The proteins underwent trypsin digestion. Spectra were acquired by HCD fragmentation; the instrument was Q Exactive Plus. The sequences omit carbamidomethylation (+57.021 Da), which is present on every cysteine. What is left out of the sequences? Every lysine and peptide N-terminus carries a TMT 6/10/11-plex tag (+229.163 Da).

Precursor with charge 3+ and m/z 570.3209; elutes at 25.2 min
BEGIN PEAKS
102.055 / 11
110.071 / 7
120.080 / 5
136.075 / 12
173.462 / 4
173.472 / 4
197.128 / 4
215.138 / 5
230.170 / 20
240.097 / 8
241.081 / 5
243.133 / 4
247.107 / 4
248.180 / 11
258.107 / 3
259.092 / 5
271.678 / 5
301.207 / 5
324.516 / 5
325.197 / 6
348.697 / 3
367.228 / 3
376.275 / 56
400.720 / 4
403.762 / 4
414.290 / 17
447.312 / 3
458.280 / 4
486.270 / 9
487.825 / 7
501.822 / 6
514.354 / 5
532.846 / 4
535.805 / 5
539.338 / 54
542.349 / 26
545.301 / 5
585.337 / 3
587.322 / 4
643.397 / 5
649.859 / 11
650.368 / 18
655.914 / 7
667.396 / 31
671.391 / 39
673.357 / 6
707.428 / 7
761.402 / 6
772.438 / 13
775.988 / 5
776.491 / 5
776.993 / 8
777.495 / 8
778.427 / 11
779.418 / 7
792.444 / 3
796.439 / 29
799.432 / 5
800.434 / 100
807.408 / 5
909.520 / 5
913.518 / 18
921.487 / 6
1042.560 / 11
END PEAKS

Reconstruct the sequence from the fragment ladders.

The precursor ion (m/z 570.3209, charge 3+) has a neutral mass of 1707.941 Da.

From a start of water plus a proton (19.018), the y ions read from the C-terminal end:
y1 376.275: +357.257 = K(+229.16)
y2 539.338: +163.063 = Y
y3 667.396: +128.058 = Q
y4 796.439: +129.043 = E
y5 909.520: +113.081 = L/I
The last y ion falls 799.43 short of MH+, which corresponds to a stretch that the mass alone does not identify

b ions: N-terminus first, starting mass one proton (1.007):
b1 301.207: +300.200 = A with the terminal +229.16
b2 414.290: +113.083 = L/I
b3 542.349: +128.059 = Q
b4 671.391: +129.042 = E
b5 800.434: +129.043 = E
b6 913.518: +113.084 = L/I
b7 1042.560: +129.042 = E
Delta mass, final b ion to full peptide (MH+ minus water): 648.38 = a stretch that the mass alone does not identify

ALQEEIEQYK matches; calculated mass 1707.945 Da. Caveat: nothing in these steps tells L from I.

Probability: 99%
Ion assignments:
376.275,y1
539.338,y2
667.396,y3
796.439,y4
909.520,y5
301.207,b1
414.290,b2
542.349,b3
671.391,b4
800.434,b5
913.518,b6
1042.560,b7
650.368,y3-17
778.427,y4-18
779.418,y4-17
514.354,a3
643.397,a4
772.438,a5
215.138,int(EI-28)
240.097,int(QE-18)
241.081,int(EE-18)
243.133,int(EI)
258.107,int(QE)
259.092,int(EE)
102.055,E immonium
136.075,Y immonium
230.170,cleaved tag